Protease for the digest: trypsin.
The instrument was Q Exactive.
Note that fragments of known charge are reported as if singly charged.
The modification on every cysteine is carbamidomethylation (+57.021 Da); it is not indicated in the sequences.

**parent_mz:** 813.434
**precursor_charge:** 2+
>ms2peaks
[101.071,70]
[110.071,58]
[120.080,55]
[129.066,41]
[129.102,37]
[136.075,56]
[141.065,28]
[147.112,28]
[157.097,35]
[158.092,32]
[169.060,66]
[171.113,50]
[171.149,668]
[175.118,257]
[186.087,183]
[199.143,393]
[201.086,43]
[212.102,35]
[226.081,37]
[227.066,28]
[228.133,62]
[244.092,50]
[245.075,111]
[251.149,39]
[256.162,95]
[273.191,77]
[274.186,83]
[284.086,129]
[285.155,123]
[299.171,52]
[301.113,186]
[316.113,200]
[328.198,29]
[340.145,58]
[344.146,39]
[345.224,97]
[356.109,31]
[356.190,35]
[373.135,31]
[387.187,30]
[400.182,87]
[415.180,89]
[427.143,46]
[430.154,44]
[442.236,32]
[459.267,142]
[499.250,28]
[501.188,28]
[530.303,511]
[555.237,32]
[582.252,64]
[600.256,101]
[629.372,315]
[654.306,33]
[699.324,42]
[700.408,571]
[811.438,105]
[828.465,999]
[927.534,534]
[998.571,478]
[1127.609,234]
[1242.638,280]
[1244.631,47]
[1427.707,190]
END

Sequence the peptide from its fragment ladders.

The precursor sits at m/z 813.434 with charge 2+, so the neutral mass is 1624.853 Da.

y ladder as read from the C-terminus, with water plus a proton (19.018) as the base:
y1 175.118: +156.100 = R
y2 274.186: +99.068 = V
y3 345.224: +71.038 = A
y4 459.267: +114.043 = N
y5 530.303: +71.036 = A
y6 629.372: +99.069 = V
y7 700.408: +71.036 = A
y8 828.465: +128.057 = Q
y9 927.534: +99.069 = V
y10 998.571: +71.037 = A
y11 1127.609: +129.038 = E
y12 1242.638: +115.029 = D
y14 1427.707: +185.069 = maybe A + N, or G + Q; order not shown
From: last y ion; to: whole peptide (MH+); difference: 198.15 = possibly V + V

b series, N-terminal end first, starting from the mass of a proton (1.007):
b2 199.143: +198.136 = possibly V + V
b3 256.162: +57.019 = G
b5 499.250: +243.088 = maybe D + Q, or E + N, or G + W; order not shown
b7 699.324: +200.074 = maybe A + E; order not shown

Across the two ladders, b 256.162 to the complement of y 1242.638: 128.07 = Q

Putting the steps together: [198.136]GQDEAVQAVANAVR. This is not a full sequence.

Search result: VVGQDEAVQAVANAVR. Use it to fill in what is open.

198.136 = VV (calculated 198.137)
The peptide's calculated mass is 1624.853 Da.

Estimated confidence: near certain, 99%
Identified fragments: y1 = 175.12, y2 = 274.19, y3 = 345.22, y4 = 459.27, y5 = 530.30, y6 = 629.37, y7 = 700.41, y8 = 828.47, y9 = 927.53, y10 = 998.57, y11 = 1127.61, y12 = 1242.64, y14 = 1427.71, b2 = 199.14, b3 = 256.16, b5 = 499.25, b7 = 699.32, y1-17 = 158.09, y3-17 = 328.20, y4-17 = 442.24, y8-17 = 811.44, a2 = 171.15, internal VG-28 = 129.10, internal VG = 157.10, internal AV = 171.11, internal GQ = 186.09, internal EA = 201.09, internal DE-18 = 227.07, internal VQ = 228.13, internal QD = 244.09, internal DE = 245.08, internal VGQ = 285.16, internal AVQ = 299.17, internal GQD = 301.11, internal DEA = 316.11, internal AVAN = 356.19, internal QDE = 373.14, internal VGQD = 400.18, internal DEAV = 415.18, internal GQDE = 430.15, imm Q = 101.07